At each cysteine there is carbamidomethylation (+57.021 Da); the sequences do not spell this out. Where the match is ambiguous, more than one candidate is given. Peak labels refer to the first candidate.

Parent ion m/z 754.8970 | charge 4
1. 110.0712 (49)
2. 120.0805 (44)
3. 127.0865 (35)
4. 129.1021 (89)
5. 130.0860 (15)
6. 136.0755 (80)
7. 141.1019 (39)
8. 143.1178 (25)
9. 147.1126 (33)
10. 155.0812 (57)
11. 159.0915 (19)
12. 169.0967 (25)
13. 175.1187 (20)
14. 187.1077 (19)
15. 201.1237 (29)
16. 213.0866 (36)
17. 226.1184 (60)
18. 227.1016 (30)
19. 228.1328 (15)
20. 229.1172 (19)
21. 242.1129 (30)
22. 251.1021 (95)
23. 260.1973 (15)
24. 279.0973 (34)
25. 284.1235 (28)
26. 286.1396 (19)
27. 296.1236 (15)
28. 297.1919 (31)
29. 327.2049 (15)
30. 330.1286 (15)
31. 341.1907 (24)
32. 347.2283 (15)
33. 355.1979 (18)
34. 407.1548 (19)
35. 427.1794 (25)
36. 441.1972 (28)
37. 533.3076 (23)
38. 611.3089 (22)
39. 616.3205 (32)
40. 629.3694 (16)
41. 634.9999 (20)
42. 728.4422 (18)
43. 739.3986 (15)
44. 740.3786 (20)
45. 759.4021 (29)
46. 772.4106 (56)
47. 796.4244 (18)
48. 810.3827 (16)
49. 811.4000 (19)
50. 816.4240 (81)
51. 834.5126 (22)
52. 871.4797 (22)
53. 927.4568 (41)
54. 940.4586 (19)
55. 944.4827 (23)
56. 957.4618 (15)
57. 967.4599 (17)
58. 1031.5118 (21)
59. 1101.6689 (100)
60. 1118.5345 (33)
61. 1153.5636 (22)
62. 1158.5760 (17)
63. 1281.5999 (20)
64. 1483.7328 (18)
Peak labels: 147.11 = y1+ +K; 260.20 = y2+ +L; 347.23 = y3+ +S; 533.31 = y4+ +W; 759.40 = y6+ +PE; 816.42 = y7+ +G; 944.48 = y8+ +Q; 1158.58 = y10+ +DV; 1483.73 = y13+ +PEV; 169.10 = b2+ +AP; 284.12 = b3+ +D; 611.31 = b6+ +VDI; 739.40 = b7+ +K; 796.42 = b8+ +G; 129.10 = y1-H2O+; 130.09 = y1-NH3+; 927.46 = y8-NH3+; 141.10 = a2+; 297.19 = internal KAP; 330.13 = internal DVD; 427.18 = internal PDVD; 441.20 = internal PEVD; 159.09 = W immonium
Match: APDVDIKGPNVDIKAPEVDVQGPEWSLK
Assignment confidence: near certain
Mods: none
Theoretical neutral mass: 3015.5553 Da
Matched intensity: 34%
Organism: Mus musculus
Precursor neutral mass: 3015.559 Da
Order not fixed by the main ion series: A1-P2, V4-I6, P9-A15, P16-V18, D19-V20, P23-E24
Probably co-isolated: GPAVGIDLGTTYSCVGVFQHGK, 3+, precursor 755.04. Ions: 155.08 = b2+; 226.12 = b3+; 341.19 = y3+; 616.32 = y5+; 772.41 = y7+; 871.48 = y8+; 1031.51 = y9+; 1118.53 = y10+; 1281.60 = y11+

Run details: Taxon: Mus musculus. The protease used was trypsin. The fragmentation method was HCD, and the measurements were made on Orbitrap Exploris 480.